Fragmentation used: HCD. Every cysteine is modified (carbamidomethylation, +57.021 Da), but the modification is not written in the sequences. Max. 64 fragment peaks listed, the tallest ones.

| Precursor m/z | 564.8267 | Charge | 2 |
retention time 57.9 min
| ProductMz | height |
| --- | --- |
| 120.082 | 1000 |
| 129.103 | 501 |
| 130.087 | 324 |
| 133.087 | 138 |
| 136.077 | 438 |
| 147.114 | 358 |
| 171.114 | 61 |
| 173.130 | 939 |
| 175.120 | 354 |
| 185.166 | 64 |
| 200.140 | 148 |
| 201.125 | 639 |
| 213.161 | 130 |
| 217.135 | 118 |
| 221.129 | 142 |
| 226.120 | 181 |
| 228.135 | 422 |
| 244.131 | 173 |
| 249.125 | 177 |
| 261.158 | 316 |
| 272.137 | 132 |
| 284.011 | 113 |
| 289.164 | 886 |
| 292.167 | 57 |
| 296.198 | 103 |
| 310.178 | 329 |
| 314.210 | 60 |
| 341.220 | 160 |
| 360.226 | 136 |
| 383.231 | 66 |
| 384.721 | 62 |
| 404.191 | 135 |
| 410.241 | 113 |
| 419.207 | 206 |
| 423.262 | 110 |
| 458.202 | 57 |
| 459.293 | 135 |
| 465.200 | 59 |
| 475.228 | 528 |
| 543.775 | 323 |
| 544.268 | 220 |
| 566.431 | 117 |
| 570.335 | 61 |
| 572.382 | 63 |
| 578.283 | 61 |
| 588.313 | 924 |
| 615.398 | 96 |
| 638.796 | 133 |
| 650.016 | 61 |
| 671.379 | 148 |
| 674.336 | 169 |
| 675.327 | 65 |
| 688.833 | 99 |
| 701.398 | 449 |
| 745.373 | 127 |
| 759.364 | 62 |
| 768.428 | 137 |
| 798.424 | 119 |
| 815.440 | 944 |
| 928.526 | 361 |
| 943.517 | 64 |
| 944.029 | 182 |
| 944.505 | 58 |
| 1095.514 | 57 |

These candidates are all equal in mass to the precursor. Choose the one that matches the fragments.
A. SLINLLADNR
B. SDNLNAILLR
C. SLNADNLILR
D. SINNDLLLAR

It's A: SLINLLADNR. The b and y ion matches total 10 for A, 1 for B, 3 for C and 3 for D.

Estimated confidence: 99%
Assigned peaks:
- 173.13: a2
- 175.12: y1
- 200.14: int. IN-CO
- 201.13: b2
- 228.14: int. IN
- 272.14: y2-NH3
- 289.16: y2
- 296.20: b3-H2O
- 314.21: b3
- 341.22: int. LIN
- 404.19: y3
- 410.24: b4-H2O
- 458.20: y4-NH3
- 475.23: y4
- 588.31: y5
- 701.40: y6
- 815.44: y7
- 928.53: y8